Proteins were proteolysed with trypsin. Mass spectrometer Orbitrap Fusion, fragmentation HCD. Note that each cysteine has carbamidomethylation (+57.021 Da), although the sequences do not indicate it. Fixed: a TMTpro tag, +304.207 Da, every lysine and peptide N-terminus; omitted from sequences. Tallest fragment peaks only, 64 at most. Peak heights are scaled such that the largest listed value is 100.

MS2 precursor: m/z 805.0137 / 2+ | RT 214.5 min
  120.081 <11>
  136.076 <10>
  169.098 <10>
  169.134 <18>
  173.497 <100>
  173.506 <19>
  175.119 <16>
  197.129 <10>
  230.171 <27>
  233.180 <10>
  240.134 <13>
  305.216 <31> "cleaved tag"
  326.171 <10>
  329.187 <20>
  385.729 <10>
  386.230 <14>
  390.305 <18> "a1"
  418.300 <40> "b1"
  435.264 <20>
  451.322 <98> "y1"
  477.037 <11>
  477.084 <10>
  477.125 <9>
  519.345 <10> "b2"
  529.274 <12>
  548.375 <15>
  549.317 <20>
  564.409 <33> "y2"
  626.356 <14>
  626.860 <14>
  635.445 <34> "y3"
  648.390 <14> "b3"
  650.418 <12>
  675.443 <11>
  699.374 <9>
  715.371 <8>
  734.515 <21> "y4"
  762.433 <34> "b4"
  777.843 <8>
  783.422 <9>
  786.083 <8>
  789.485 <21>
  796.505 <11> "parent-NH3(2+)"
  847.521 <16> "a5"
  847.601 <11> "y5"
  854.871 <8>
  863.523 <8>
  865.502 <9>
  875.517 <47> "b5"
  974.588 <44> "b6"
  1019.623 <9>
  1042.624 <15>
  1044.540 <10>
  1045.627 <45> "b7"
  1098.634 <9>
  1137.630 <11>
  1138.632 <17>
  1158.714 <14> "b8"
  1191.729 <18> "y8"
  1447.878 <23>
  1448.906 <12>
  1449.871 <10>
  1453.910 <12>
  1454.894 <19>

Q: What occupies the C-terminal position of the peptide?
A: Lysine (K)

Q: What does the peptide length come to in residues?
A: Number of residues: 9.

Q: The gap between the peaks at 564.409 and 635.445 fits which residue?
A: Gap of 71.036 observed, consistent with residue mass 71.037 for alanine (A).

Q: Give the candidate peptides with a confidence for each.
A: {"LTENLVALK": "99%"}

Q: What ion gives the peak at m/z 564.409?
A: m/z 564.409 is assigned as y2, that is, the last 2 residues (LK), charge 1+.

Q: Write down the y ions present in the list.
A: y1, y2, y3, y4, y5 and y8.

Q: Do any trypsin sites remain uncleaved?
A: No, none.